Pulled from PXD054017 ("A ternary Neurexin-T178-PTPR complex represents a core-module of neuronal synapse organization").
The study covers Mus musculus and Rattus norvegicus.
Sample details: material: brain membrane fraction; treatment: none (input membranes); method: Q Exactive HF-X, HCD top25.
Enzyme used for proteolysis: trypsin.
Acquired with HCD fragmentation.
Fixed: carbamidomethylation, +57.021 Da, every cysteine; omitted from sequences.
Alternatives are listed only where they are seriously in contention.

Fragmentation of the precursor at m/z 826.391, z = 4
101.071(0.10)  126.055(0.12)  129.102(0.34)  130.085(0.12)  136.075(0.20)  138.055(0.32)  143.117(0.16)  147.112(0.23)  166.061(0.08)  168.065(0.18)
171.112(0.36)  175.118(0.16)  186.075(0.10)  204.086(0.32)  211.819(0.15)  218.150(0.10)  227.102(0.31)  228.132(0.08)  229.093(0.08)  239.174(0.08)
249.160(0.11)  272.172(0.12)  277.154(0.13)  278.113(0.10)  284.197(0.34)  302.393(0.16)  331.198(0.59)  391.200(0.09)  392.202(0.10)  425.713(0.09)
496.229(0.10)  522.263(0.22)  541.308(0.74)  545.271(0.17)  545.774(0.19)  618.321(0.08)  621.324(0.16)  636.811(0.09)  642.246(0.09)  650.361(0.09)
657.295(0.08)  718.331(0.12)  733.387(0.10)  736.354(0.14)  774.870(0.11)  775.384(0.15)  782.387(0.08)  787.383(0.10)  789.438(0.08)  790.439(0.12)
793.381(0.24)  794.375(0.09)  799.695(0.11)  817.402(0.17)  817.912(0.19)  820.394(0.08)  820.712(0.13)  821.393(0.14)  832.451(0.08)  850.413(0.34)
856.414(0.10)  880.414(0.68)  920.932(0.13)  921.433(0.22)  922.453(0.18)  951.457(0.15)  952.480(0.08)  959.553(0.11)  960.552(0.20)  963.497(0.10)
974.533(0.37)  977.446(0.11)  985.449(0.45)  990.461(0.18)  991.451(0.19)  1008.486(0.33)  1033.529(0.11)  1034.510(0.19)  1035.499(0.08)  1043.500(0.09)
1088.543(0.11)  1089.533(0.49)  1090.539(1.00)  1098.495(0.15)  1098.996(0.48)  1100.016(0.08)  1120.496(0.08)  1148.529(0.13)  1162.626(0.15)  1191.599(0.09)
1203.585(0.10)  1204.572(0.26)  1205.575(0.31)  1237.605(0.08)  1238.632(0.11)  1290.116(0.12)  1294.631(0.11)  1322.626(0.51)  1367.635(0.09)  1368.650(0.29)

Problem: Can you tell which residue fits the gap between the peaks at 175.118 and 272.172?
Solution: Spacing 97.054 -> proline (P), residue mass 97.053.

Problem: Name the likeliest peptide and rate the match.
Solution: DNRDHLVPSTHYIYEEPEVQSGDVSYPR (firm, 99%)

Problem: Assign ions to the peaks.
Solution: 1090.539 y10-17; 880.414 y8; 1089.533 y10-18; 985.449 b16^2+; 850.413 b7; 1008.486 y9; 793.381 y7; 522.263 y4; 921.433 b15^2+ M+1; 136.075 Y immonium; 991.451 y9-17; 1034.510 b9; 545.774 y10-17^2+; 990.461 y9-18; 545.271 y10-18^2+; 175.118 y1; 621.324 y5; 1098.495 b18^2+; 775.384 y7-18; 736.354 y6; 920.932 b15^2+; 272.172 y2; 718.331 b12^2+; 774.870 b13^2+; 787.383 y14-18^2+; 101.071 Q immonium; 856.414 b14^2+; 1203.585 b20-17^2+; 496.229 y9-17^2+; 1043.500 b27^3+; 794.375 y7 M+1; 636.811 b11^2+; 425.713 b7^2+; 1035.499 b9 M+1; 657.295 b16^3+

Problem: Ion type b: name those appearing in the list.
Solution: b7, b9, b11, b12, b13, b14, b15, b16, b18 and b27.

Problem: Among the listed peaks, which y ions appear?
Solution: y1, y2, y4, y5, y6, y7, y8 and y9.

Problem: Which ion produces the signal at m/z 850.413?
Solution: The peak at m/z 850.413 is assigned to b7, which represents the first 7 residues (DNRDHLV), charge 1+.